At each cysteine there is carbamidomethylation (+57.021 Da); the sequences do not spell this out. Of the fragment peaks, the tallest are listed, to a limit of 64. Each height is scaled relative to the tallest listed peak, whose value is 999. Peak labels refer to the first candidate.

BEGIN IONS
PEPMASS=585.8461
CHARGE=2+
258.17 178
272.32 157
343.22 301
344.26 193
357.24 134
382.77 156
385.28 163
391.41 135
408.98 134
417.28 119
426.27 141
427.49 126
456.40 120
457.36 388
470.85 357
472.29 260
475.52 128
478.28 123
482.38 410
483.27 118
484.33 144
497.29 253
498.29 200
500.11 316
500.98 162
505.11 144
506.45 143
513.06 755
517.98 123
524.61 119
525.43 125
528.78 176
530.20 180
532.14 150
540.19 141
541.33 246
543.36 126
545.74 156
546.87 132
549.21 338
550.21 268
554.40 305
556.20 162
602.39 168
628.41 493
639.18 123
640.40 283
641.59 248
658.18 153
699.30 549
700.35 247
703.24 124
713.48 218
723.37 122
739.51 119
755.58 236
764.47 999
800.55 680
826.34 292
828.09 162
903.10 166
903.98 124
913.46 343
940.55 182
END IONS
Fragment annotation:
258.17 b3
272.32 y2
343.22 a4
457.36 y8^2+
472.29 b5
513.06 y4
543.36 b6
628.41 y5
640.40 b7-18
658.18 b7
699.30 y6
700.35 y6 isotope
800.55 y7
913.46 y8
Peptide: TGVLTADIKPR
Match confidence: 99%
Precursor mass error: +0.7 ppm
Explained intensity: 33%
Backbone bonds with an ion: 6 of 10
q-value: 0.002
Protein: SEH-associated protein 4 (SEA4, P38164)
Protein's organism: Saccharomyces cerevisiae
Observed mass: 1169.678 Da

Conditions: Origin (species): Saccharomyces cerevisiae. His6-Ssa1 affinity purification; SDS-PAGE gel plug, reduction, alkylation, trypsin digestion; C8 trap and C18 nano-LC 90 min gradient; Q Exactive Orbitrap data-dependent HCD MS/MS; MaxQuant LFQ. The peptides result from digestion with trypsin. The fragment scans are low resolution (about ±0.5 m/z).